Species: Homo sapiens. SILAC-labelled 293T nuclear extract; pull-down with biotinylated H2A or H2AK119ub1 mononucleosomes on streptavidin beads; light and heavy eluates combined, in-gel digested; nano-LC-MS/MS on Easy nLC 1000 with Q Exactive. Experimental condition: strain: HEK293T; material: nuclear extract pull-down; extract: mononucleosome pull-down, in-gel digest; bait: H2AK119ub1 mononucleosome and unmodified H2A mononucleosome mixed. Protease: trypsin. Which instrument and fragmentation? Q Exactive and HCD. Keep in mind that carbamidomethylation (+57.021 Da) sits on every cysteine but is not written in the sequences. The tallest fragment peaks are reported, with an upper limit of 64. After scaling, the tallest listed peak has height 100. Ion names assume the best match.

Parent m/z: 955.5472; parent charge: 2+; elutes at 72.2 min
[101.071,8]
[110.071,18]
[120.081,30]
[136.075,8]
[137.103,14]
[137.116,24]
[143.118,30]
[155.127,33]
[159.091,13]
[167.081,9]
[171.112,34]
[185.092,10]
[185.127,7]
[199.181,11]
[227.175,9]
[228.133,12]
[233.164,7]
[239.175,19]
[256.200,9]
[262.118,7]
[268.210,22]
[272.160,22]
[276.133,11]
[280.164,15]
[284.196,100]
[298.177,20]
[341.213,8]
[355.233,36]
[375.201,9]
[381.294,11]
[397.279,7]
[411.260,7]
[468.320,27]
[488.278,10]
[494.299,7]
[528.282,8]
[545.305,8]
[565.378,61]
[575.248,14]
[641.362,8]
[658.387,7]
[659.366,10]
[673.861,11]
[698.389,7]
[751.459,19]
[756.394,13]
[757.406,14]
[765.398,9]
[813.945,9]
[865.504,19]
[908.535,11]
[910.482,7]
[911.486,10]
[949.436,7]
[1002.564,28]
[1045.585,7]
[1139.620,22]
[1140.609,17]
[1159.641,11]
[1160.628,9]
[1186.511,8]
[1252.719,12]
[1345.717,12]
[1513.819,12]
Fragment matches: 110.07: imm(H), 120.08: imm(F), 137.12: y1-H2O, 143.12: a2, 155.13: y1, 159.09: imm(W), 167.08: int. PS-H2O, 171.11: b2, 185.09: int. PS, 199.18: int. LL-CO, 227.18: int. LL, 228.13: int. IN, 256.20: a3, 262.12: int. NF, 268.21: y2, 280.16: int. PSL-H2O, 284.20: b3, 298.18: int. PSL, 375.20: int. INF, 381.29: y3, 397.28: b4, 411.26: int. PSLL, 468.32: y4, 494.30: b5-NH3, 565.38: y5, 575.25: int. HHNW, 641.36: b6-NH3, 658.39: b6, 751.46: y6, 756.39: b13-H2O++, 757.41: y12++, 765.40: b13++, 813.95: y13++, 865.50: y7, 908.54: b8, 1002.56: y8, 1045.59: b9, 1139.62: y9, 1159.64: b10, 1252.72: y10, 1345.72: b11, 1513.82: y12
Potential peptides:
  GLLINFIHHNWPSLLK(+8) (99%)
Formula: C86[13C]6H140N22[15N]2O20
Calculated mass: 1909.0818 Da
Backbone bonds with an ion: 13 of 15
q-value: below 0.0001
Source protein: DNA topoisomerase 2-beta (TOP2B, Q02880)
Organism: Homo sapiens
Observed mass: 1909.080 Da